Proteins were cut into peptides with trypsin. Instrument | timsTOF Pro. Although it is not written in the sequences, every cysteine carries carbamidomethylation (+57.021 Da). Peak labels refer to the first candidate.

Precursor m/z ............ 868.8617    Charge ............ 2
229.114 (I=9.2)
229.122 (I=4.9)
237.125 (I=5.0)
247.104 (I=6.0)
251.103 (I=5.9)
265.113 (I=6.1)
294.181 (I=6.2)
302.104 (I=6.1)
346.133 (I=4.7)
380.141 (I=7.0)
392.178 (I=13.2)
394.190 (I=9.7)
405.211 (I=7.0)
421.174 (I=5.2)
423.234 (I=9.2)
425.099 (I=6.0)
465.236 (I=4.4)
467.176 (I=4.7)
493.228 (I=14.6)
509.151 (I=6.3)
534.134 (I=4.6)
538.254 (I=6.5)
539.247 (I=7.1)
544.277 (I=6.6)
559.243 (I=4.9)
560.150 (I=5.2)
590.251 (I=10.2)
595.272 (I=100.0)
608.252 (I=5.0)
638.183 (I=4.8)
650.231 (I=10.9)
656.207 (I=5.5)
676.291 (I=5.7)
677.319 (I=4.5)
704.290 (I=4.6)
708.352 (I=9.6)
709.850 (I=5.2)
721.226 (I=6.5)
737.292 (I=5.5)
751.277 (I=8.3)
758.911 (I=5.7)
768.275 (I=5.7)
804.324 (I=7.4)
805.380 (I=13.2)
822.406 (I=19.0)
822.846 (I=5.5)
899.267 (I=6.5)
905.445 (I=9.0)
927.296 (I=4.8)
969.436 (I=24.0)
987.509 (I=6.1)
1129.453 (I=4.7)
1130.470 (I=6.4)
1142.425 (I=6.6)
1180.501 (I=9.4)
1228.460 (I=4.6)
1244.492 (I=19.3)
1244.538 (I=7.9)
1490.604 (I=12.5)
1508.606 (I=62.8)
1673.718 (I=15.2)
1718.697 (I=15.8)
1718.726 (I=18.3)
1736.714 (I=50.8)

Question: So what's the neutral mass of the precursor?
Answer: 1735.709 Da, obtained as 2 × (m/z − 1.00728).

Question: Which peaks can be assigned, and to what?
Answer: y2+ +FK = 294.18; y4+ +DE = 538.25; y5+ +G = 595.27; y6+ +I = 708.35; y7+ +N = 822.41; y8+ +M(+15.99) = 969.44; y9+ +C = 1129.45; y10+ +D = 1244.49; y12+ +YT = 1508.61; b2+ +ID = 229.12; b3+ +Y = 392.18; b4+ +T = 493.23; b5+ +D = 608.25; b6+ +C = 768.28; y3-H2O+ = 405.21; y7-NH3+ = 805.38; y12-H2O+ = 1490.60; b5-H2O+ = 590.25; a4+ = 465.24; prec+ = 1736.71

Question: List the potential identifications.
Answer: {"IDYTDCM(+15.99)NIGDEFK": 0.99}

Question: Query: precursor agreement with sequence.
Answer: Theoretical m/z = 868.8607, thus error = +1.1 ppm.